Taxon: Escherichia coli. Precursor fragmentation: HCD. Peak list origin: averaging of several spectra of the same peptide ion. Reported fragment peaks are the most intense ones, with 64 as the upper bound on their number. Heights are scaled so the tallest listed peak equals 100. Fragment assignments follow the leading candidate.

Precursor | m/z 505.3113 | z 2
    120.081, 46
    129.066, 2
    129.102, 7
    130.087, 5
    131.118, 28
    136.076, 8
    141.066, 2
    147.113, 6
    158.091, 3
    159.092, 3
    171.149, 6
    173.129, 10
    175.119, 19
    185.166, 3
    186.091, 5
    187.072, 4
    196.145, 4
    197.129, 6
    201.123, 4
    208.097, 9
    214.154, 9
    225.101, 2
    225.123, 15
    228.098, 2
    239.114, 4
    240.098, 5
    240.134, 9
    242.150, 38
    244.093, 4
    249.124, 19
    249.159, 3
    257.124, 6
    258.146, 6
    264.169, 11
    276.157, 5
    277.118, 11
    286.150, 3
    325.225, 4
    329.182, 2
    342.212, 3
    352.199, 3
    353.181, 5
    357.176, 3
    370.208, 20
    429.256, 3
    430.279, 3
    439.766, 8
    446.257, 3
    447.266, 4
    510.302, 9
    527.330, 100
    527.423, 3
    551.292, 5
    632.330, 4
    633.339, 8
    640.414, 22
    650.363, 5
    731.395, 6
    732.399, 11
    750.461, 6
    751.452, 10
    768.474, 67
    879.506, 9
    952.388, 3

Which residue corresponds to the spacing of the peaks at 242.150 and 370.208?
The difference is 128.058, which corresponds to glutamine (Q), residue mass 128.059.

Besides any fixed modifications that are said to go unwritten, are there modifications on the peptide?
No reportable modification.

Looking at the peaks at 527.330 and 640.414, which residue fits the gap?
Subtraction gives 113.084, which matches the residue mass of leucine or isoleucine (L/I) (113.084).

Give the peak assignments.
y1	175.119
y4	430.279
y5	527.330
y5++	264.169
y6	640.414
y7	768.474
b2	242.150
b3	370.208
y1-NH3	158.091
y5-NH3	510.302
y7-NH3	751.452
y8-NH3	879.506
b2-NH3	225.123
b3-H2O	352.199
b3-NH3	353.181
a2	214.154
a3	342.212
internal PAA	240.134
internal QQ	257.124

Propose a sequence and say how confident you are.
LQQIPAAIR (0.99)

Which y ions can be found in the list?
y1, y4, y5, y6 and y7.

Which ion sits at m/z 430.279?
mz=430.279; ion=y4; description=the last 4 residues (AAIR), charge 1+